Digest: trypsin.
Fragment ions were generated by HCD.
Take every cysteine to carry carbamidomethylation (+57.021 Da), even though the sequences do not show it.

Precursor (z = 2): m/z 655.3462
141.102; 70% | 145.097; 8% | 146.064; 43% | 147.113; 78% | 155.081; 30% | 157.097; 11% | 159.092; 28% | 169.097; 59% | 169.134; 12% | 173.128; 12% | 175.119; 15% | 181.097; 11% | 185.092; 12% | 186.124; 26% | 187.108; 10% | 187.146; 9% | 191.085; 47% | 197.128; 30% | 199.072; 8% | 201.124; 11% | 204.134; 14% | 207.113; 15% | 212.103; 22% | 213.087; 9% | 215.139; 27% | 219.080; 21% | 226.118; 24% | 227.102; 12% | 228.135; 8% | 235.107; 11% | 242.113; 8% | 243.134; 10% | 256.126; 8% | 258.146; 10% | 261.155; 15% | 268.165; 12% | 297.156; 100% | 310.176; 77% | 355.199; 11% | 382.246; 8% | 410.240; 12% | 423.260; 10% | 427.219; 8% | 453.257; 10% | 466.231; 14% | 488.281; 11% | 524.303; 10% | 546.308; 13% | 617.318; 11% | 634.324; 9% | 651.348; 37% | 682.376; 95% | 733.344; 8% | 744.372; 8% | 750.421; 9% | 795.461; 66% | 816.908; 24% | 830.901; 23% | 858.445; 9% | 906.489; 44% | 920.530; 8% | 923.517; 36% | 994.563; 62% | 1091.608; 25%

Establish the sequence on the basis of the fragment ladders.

The precursor ion at m/z 655.3462 carries charge 2+, so its neutral mass is 1308.678 Da.

For the y series, read from the C-terminus and start from water plus a proton (19.018):
y1 147.113: +128.095 = K
y2 310.176: +163.063 = Y
y3 423.260: +113.084 = L/I
y4 524.303: +101.043 = T
y6 682.376: +158.073 = possibly A + S, or G + T (order not shown)
y7 795.461: +113.085 = L/I
y8 923.517: +128.056 = Q
y9 994.563: +71.046 = A
y10 1091.608: +97.045 = P
Gap from the last y ion to MH+: 218.08 = possibly A + M(+15.99), or M + S (order not shown)

Putting the steps together: {218.08}PAQL{158.073}TLYK. This is not a full sequence. Mass does not tell L from I, so L stands for either.

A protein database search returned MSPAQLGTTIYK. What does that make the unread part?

MS weighs 218.073, for the gap of 218.08.
GT weighs 158.069, for the gap of 158.073.
Peptide mass: 1308.675 Da (calculated).

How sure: confident
Explained peaks: 297.156 [int(PAQ)], 682.376 [y6], 147.113 [y1], 310.176 [y2], 795.461 [y7], 994.563 [y9], 191.085 [a2], 906.489 [y8-NH3], 923.517 [y8], 1091.608 [y10], 219.080 [b2], 546.308 [y10++], 410.240 [int(PAQL)], 423.260 [y3], 524.303 [y4], 453.257 [y8-H2O++]